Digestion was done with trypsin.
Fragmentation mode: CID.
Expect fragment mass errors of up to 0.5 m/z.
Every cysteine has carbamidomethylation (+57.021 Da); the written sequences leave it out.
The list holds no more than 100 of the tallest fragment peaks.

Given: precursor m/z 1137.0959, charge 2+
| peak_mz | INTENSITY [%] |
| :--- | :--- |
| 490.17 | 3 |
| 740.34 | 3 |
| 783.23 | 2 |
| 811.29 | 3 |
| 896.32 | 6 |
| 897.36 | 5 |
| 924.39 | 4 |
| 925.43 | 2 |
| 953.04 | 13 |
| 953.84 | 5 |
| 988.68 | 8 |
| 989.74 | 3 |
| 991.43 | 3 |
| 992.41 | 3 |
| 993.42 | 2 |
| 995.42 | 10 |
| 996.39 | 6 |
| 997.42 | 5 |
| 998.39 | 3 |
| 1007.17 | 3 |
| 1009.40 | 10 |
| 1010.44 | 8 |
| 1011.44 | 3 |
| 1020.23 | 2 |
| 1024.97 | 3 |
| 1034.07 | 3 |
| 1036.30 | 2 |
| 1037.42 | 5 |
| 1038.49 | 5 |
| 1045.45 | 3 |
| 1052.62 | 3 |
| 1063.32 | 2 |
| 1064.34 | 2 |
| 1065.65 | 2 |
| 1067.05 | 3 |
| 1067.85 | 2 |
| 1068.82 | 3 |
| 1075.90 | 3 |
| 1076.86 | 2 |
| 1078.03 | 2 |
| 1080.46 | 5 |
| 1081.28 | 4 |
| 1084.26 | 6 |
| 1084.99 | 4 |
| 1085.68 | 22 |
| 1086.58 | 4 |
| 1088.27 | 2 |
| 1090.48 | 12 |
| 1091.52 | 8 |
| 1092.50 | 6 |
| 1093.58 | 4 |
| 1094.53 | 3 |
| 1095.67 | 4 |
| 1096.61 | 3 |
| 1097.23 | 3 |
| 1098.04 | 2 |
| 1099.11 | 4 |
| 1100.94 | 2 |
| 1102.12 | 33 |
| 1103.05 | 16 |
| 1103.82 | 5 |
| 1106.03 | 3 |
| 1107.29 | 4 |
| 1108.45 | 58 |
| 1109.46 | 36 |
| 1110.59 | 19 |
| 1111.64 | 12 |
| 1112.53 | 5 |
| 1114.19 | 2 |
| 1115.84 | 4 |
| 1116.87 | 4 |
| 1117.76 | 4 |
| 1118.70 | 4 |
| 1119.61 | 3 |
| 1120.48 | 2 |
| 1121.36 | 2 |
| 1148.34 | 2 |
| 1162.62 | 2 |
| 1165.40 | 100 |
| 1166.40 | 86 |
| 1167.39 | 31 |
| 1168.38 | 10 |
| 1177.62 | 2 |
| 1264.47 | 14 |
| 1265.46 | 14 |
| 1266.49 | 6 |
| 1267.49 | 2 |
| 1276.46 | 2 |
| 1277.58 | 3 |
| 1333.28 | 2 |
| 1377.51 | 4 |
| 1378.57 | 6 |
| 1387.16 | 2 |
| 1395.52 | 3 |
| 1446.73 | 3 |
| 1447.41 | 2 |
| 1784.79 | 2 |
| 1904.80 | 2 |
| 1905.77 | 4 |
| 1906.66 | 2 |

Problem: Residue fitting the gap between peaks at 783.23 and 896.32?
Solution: They sit 113.09 apart, and that matches leucine or isoleucine (L/I) (residue mass 113.08).

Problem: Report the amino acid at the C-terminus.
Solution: Arginine, R.

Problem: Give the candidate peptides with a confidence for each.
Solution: IALAPDDSLLVPAGTSYVWER, 99%

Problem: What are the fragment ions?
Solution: y3 490.17; y10 1165.40; y11 1264.47; y12 1377.51; y17 1904.80; y17^2+ 953.04; b8 783.23; b9 896.32; b10 1009.40; b11 1108.45; b10-H2O 991.43; b11-H2O 1090.48; b10 13C 1010.44; b11-H2O 13C 1091.52; b11 13C 1109.46; y10 13C 1166.40